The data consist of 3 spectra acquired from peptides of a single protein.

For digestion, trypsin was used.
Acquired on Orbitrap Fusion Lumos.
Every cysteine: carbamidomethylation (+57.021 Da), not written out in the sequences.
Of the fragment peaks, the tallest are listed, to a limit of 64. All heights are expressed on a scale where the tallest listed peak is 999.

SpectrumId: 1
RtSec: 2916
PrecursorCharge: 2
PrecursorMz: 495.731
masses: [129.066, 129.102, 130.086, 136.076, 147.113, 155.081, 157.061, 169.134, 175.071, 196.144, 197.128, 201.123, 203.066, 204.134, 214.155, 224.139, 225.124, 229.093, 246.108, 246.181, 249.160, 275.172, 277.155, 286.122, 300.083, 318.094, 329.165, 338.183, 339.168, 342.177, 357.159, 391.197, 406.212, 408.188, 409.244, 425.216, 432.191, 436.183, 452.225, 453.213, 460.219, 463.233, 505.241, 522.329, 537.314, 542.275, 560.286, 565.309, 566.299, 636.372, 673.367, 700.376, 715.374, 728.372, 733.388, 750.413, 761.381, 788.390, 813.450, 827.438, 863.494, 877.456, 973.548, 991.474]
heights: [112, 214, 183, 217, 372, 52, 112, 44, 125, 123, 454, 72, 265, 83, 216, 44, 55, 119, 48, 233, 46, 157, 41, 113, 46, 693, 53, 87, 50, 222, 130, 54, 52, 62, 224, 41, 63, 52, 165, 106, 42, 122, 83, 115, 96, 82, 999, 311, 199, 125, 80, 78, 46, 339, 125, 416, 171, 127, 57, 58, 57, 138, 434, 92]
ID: SDDLPGMAGK
ID confidence: 0.99
Identified fragments: 560.29 (y6+), 318.09 (b3+), 147.11 (y1+), 203.07 (b2+), 129.10 (y1-H2O+), 130.09 (y1-NH3+), 275.17 (y3+), 357.16 (int(PGMA)), 788.39 (y8+), 175.07 (a2+), 463.23 (y5+), 286.12 (int(PGM)), 204.13 (y2+), 673.37 (y7+), 406.21 (y4+), 300.08 (b3-H2O+)
Another precursor seems to contribute: QINNLYVK/2 at m/z 496.28, with 246.18 (y2+), 409.24 (y3+), 522.33 (y4+), 636.37 (y5+), 750.41 (y6+), 863.49 (y7+)

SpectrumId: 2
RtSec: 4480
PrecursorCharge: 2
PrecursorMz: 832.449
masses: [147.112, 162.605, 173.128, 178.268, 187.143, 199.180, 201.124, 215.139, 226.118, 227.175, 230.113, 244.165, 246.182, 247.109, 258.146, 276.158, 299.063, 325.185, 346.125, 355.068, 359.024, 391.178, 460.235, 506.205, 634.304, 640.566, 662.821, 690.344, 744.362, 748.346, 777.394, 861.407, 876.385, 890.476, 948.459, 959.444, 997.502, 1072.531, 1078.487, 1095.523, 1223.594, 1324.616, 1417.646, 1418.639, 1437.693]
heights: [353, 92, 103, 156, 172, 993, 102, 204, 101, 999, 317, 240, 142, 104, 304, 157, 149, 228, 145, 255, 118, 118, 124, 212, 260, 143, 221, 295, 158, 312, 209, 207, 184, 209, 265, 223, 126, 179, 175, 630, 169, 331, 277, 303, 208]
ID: LIITQFSLNKDDEK
ID confidence: 0.99
Identified fragments: 227.18 (b2+), 199.18 (a2+), 1095.52 (y9+), 147.11 (y1+), 1324.62 (y11+), 230.11 (int(TQ)), 748.35 (y6+), 258.15 (y2-H2O+), 948.46 (y8+), 634.30 (y5+), 662.82 (y11++), 506.21 (y4+), 215.14 (int(IT)), 1078.49 (y9-NH3+), 187.14 (int(IT-CO)), 1223.59 (y10+), 276.16 (y2+), 391.18 (y3+), 173.13 (int(SL-CO)), 201.12 (int(SL))

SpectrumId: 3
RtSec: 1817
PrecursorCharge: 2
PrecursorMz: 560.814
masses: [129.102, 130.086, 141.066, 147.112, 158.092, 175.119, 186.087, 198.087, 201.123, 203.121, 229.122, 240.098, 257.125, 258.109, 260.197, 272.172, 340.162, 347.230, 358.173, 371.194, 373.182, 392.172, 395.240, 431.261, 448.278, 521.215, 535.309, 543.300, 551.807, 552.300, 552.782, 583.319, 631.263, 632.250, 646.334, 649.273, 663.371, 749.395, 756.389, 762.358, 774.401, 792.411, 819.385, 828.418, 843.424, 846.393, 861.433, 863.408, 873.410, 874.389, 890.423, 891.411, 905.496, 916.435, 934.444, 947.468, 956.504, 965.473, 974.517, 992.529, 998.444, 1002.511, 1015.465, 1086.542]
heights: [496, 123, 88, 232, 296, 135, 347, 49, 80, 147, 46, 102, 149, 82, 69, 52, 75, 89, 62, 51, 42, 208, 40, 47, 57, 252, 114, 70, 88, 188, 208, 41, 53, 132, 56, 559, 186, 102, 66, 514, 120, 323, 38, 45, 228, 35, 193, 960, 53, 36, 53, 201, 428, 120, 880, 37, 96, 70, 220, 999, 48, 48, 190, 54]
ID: KSLEQSTSIK
ID confidence: 0.99
Identified fragments: 992.53 (y9+), 129.10 (y1-H2O+), 905.50 (y8+), 792.41 (y7+), 147.11 (y1+), 843.42 (b8-H2O+), 974.52 (b9+), 861.43 (b8+), 552.30 (p-NH3++), 663.37 (y6+), 130.09 (y1-NH3+), 774.40 (b7+), 535.31 (y5+), 956.50 (b9-H2O+), 347.23 (y3+), 551.81 (p-H2O++), 260.20 (y2+), 756.39 (b7-H2O+), 448.28 (y4+), 371.19 (int(LEQ))

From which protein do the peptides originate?
Uncharacterized protein (g.18179, A0A1B6FYU9, Cuerna arida).

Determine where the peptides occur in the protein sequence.
LIITQFSLNKDDEK (186-199), KSLEQSTSIK (235-244), SDDLPGMAGK (430-439).

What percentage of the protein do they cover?
Coverage: 34 of 527 residues, 6%.